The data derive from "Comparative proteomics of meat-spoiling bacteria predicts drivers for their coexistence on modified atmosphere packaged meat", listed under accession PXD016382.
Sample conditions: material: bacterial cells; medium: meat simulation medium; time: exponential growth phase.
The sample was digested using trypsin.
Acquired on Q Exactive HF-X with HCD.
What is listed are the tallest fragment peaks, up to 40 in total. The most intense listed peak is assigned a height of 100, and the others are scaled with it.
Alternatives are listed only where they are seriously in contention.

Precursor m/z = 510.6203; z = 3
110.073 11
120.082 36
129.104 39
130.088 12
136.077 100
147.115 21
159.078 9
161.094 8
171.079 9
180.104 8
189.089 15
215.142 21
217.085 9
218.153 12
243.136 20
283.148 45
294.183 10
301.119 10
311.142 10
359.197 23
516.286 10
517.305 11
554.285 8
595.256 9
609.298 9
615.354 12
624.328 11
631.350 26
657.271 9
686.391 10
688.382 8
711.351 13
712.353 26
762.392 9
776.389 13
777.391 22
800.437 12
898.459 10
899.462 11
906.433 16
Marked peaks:
y1-18: 129.104
y1-17: 130.088
y1: 147.115
b2: 159.078
y2: 218.153
internal-NDA: 301.119
b5: 516.286
y5: 517.305
b6: 615.354
y6: 631.350
b7: 686.391
b8: 800.437
Call: GTTK[+57.0215]AVANVNDAIAK [low, 55%] / [+57.0215]-GTTKAVANVNDAIAK [very low, 15%]
Measured neutral mass: 1528.839 Da